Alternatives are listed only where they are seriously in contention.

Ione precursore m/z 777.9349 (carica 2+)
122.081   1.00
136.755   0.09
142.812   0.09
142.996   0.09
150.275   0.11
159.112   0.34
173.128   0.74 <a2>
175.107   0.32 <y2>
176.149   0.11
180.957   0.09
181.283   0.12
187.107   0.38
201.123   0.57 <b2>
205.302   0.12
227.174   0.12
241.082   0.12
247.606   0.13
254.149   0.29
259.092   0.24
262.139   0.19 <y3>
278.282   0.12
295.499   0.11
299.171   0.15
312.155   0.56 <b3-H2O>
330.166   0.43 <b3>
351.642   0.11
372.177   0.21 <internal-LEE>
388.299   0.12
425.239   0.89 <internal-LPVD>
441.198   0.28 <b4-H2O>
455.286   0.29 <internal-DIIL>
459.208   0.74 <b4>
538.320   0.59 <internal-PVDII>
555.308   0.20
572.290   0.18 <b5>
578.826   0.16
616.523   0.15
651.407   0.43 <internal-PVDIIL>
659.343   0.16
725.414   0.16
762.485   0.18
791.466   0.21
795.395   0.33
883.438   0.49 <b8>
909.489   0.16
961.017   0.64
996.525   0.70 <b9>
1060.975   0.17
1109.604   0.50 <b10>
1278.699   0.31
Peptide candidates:
1. SLEELPVDIILASVG	near certain
Chemical formula: C70H119N15O24; Theoretical neutral mass: 1553.8552 Da; Matched intensity: 54%; Bond coverage: 9 of 14; Source protein: Coatomer subunit gamma-1 (COPG1, Q9Y678); Location: 860-874; Taxon: Homo sapiens; Precursor neutral mass: 1553.855 Da; Order not fixed by the main ion series: S1-L2, P6-D8, L11-A12, V14-G15

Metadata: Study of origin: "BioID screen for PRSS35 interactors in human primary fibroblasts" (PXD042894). The biological source of the sample is Homo sapiens. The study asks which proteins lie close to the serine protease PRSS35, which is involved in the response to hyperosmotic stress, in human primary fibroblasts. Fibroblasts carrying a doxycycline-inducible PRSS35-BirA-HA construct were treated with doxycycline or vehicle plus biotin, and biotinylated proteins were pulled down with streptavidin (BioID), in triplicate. Sample conditions: strain: primary fibroblasts; material: cells; genotype: doxycycline-inducible PRSS35-BirA-HA; treatment: doxycycline + biotin; dose: 20 ng/ml doxycycline, 50 uM biotin; time: 16 h pre-treatment then 24 h with biotin; extract: streptavidin pull-down of biotinylated proteins. Proteins were digested with trypsin. MS used: Q Exactive HF.